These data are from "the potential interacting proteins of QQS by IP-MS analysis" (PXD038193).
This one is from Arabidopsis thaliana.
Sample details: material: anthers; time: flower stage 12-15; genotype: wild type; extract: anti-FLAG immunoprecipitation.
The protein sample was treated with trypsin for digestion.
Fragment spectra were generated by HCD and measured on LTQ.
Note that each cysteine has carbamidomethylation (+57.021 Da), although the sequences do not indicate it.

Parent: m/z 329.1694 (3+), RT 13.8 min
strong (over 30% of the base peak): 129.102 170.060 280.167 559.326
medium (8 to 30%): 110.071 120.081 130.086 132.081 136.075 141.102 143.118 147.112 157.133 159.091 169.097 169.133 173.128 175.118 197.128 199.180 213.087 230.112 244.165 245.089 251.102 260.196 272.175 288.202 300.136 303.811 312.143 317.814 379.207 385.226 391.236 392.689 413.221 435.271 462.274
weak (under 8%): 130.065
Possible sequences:
  NPSDHFLR [0.90]
Formula: C43H64N14O13; Intensity explained: 12%; Cleavages seen: 3 of 7; Measured neutral mass: 984.486 Da; Order not fixed by the main ion series: N1-H5
Matched peaks: 110.071 imm. H, 120.081 imm. F, 175.118 y1, 288.202 y2, 435.271 y3